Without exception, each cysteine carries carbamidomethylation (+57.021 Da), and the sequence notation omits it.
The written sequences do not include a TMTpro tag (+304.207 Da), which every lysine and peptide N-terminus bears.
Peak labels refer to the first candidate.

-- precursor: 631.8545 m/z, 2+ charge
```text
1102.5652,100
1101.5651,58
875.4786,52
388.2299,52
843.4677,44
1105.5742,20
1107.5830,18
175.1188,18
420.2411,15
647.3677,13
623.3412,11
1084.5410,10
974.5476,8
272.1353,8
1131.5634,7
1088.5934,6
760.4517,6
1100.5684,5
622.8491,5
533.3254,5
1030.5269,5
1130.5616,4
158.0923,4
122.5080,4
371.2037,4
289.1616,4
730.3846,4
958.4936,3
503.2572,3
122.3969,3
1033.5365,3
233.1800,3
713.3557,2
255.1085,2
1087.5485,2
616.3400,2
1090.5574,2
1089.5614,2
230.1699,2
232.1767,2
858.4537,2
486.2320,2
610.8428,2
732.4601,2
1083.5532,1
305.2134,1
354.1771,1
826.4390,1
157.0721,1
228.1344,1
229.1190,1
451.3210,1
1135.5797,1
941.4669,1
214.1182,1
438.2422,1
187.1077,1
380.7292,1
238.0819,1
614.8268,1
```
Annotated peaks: {"175.1188": "y1 +R", "289.1616": "y2 +N", "388.2299": "y3 +V", "503.2572": "y4 +D", "616.3400": "y5 +L", "730.3846": "y6 +N", "843.4677": "y7 +I", "420.2411": "b1 +D", "533.3254": "b2 +I", "647.3677": "b3 +N", "760.4517": "b4 +L", "875.4786": "b5 +D", "974.5476": "b6 +V", "1088.5934": "b7 +N", "158.0923": "y1-NH3", "272.1353": "y2-NH3", "371.2037": "y3-NH3", "486.2320": "y4-NH3", "713.3557": "y6-NH3", "826.4390": "y7-NH3", "858.4537": "b5-NH3", "732.4601": "a4", "622.8491": "parent-H2O^2", "623.3412": "parent-NH3^2", "214.1182": "internal VN", "228.1344": "internal IN", "229.1190": "internal LD", "305.2134": "intact tag"}
Call: DINLDVNR
Conf.: very high
Modifications: only the fixed ones
Chemical formula: C47[13C]7H92N14[15N]2O18
Calculated monoisotopic mass: 1261.6951 Da
Mass error: -0.5 ppm
Share of listed intensity explained: 51%
Bonds covered: 7 of 7
Protein: Valine--tRNA ligase (Vars1, Q9Z1Q9)
Location: 934-941
Observed mass: 1261.694 Da
Residues the ladder does not order: none

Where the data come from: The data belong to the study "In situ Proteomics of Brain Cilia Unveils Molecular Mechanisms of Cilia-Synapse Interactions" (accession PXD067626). Taxonomy: Mus musculus. Experimental condition: extract: streptavidin-enriched biotinylated proteins; fraction: fraction 2. Cleaved with trypsin. MS2 fragmentation method: HCD.